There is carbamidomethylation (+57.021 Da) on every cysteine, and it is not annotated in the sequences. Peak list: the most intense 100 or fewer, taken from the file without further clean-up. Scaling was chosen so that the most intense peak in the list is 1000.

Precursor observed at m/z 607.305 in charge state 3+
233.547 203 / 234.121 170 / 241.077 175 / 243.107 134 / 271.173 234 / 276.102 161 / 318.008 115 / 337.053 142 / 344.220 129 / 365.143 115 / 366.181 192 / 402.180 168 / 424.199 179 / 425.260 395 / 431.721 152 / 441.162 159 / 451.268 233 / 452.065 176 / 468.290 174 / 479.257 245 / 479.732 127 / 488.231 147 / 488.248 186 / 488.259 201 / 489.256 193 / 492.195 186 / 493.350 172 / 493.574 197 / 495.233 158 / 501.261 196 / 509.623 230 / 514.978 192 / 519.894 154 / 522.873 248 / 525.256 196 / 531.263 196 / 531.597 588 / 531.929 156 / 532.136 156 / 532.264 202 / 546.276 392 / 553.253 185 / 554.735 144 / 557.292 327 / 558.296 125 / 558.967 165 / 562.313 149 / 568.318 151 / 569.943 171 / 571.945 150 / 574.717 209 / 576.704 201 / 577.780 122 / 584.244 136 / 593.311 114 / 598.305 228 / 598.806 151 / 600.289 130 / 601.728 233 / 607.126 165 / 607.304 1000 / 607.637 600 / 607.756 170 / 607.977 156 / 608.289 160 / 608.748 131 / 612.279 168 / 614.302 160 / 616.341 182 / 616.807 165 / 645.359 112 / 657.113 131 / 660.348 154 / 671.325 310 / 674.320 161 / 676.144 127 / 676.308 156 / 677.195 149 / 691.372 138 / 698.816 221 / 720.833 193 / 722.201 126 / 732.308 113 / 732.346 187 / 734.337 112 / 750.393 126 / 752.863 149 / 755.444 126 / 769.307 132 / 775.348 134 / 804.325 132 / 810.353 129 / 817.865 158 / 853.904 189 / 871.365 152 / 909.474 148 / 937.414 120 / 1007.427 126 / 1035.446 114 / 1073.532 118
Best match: IDLHNHDLGENHHLR, probability 35%
Explained peaks:
y2-NH3	271.17
y3	425.26
y7++	431.72
a4	451.27
b4	479.26
b8++	479.73
y8++	488.26
y13+++	531.26
y4	562.31
b5	593.31
precursor+++	607.30
precursor+++ isotope	607.64
y10++	614.30
y11++	671.33
y14++	853.90
y9-NH3	1073.53

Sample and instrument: Organism(s): Homo sapiens. Experimental condition: strain: FreeStyle 293-F; material: cells; treatment: glucagon (1-29); dose: 1 µM; time: 10 min. Digest: trypsin.